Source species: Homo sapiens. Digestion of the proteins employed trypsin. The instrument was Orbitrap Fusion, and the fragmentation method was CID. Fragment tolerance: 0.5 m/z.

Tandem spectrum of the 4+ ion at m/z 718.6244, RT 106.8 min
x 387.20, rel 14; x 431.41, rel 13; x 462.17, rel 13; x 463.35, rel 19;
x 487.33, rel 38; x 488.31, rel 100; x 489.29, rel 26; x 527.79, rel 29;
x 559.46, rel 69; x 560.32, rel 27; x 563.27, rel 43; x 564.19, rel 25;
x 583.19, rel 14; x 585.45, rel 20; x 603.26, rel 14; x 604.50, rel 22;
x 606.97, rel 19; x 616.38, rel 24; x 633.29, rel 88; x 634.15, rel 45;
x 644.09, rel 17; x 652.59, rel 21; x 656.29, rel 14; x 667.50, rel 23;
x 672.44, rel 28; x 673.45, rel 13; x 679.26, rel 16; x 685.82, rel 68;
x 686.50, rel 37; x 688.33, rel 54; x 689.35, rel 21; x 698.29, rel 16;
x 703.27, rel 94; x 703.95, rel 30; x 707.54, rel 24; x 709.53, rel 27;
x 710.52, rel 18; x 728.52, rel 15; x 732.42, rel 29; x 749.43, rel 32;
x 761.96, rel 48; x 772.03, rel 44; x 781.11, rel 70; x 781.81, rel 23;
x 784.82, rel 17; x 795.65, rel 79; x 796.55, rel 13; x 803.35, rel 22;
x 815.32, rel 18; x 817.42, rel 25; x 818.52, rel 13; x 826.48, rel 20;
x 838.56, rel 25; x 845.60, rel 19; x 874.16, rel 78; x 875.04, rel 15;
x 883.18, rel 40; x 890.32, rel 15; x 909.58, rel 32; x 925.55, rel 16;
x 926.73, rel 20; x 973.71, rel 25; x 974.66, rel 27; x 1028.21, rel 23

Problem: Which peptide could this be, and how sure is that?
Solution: [+229.1629]-LLESPGVEAGEGEAEK[+229.1629]EEAGAQGR
Estimated probability: 99%

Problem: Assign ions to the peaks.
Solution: y4 = 431.41, y5 = 488.31, y6 = 559.46, y7 = 688.33, y8 = 817.42, y10(2+) = 652.59, y13(2+) = 781.11, y14(2+) = 845.60, y15(2+) = 874.16, y16(2+) = 909.58, b3 = 585.45, b4 = 672.44, b6 = 826.48, b7 = 925.55, b13(2+) = 749.43, b16(2+) = 1028.21, y5 isotope = 489.29, y6 isotope = 560.32, b4 isotope = 673.45, y7 isotope = 689.35, y8 isotope = 818.52

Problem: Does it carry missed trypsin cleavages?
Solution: After K16; 1 in total.

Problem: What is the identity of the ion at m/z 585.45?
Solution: The ion at m/z 585.45 is b3, corresponding to the first 3 residues (LLE), charge 1+.

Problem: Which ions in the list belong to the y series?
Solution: y4, y5, y6, y7, y8, y10, y13, y14, y15 and y16.

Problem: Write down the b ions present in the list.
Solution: b3, b4, b6, b7, b13 and b16.